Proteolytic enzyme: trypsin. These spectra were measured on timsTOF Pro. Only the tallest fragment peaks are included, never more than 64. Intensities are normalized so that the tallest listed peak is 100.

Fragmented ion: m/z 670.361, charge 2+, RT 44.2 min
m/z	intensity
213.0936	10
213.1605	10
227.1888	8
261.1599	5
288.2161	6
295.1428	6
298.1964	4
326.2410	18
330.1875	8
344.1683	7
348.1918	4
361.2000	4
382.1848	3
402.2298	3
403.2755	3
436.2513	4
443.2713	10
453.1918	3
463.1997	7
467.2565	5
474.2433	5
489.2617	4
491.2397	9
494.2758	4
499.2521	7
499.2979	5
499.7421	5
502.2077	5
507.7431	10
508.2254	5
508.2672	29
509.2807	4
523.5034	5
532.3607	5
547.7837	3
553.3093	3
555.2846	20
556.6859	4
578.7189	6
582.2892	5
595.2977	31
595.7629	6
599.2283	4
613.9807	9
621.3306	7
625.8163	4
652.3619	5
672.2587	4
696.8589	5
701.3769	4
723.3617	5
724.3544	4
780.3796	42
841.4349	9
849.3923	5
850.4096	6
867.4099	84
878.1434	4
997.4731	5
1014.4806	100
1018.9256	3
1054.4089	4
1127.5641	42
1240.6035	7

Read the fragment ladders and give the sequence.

The precursor at m/z 670.361, charge 2+, has a neutral mass of 1338.707 Da.

The y ions, taken from the C-terminus, build up from water plus a proton (19.018):
y2 361.2000: +342.1822 = a mass that would fit R + W
y3 508.2672: +147.0672 = F
y4 595.2977: +87.0305 = S
y5 723.3617: +128.0640 = Q
y6 780.3796: +57.0179 = G
y7 867.4099: +87.0303 = S
y8 1014.4806: +147.0707 = F
y9 1127.5641: +113.0835 = L/I
Taking the last y ion from MH+ leaves 212.15 = a mass that would fit L/I + V

b-ion series, N-terminus onward, starting at 1.007 (a proton):
b2 213.1605: +212.1532 = a mass that would fit L/I + V
b3 326.2410: +113.0805 = L/I

Reading, N- to C-terminus: <212.1532>LFSGQSF<342.1822> (unresolved stretches are given as masses). Mass does not tell L from I, so L stands for either.

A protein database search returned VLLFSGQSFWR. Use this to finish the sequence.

VL accounts for the 212.1532 gap (calc. 212.152).
WR accounts for the 342.1822 gap (calc. 342.180).
Total: 1338.708 Da calculated, 1338.707 Da from the precursor.

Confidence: almost certain, 99%
What each peak is: [(361.2000, "y2"), (508.2672, "y3"), (595.2977, "y4"), (723.3617, "y5"), (780.3796, "y6"), (867.4099, "y7"), (1014.4806, "y8"), (507.7431, "y8++"), (1127.5641, "y9"), (213.1605, "b2"), (326.2410, "b3"), (344.1683, "y2-NH3"), (491.2397, "y3-NH3"), (382.1848, "y6-NH3++"), (849.3923, "y7-H2O"), (555.2846, "y9-H2O++"), (261.1599, "int(LF)"), (348.1918, "int(LFS)")]